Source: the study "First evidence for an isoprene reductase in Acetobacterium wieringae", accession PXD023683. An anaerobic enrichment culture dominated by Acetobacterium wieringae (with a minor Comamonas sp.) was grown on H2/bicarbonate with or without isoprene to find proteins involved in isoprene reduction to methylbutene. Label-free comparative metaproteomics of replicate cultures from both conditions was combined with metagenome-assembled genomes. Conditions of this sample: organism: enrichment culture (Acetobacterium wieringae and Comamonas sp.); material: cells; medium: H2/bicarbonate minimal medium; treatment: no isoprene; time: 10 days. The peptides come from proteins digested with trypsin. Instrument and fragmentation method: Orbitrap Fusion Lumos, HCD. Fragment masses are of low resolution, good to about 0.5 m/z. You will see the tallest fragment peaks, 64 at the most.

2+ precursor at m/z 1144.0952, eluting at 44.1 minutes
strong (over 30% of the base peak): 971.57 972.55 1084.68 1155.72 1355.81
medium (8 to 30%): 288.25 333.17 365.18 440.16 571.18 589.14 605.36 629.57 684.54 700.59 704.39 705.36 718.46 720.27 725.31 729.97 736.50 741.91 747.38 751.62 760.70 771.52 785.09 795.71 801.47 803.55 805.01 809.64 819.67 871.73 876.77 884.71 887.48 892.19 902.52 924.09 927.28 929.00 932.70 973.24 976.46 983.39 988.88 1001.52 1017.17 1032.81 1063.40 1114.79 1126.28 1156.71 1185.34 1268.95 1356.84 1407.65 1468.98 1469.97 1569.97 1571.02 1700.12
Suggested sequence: EVDGGMETLSLALPAVVTTDLR (confidence 99%)
Modified residues: none | Calculated mass: 2286.1777 Da | Bond coverage: 12 of 21 | Precursor neutral mass: 2286.176 Da
Fragment assignments: 288.25 y2, 605.36 y5, 704.39 y6, 803.55 y7, 971.57 y9, 1084.68 y10, 1155.72 y11, 1268.95 y12, 1355.81 y13, 1468.98 y14, 1569.97 y15, 589.14 b6, 718.46 b7, 440.16 b5-H2O, 571.18 b6-H2O, 1001.52 b10-H2O, 705.36 y6 M+1, 972.55 y9 M+1, 1156.71 y11 M+1, 1356.84 y13 M+1, 1469.97 y14 M+1, 1571.02 y15 M+1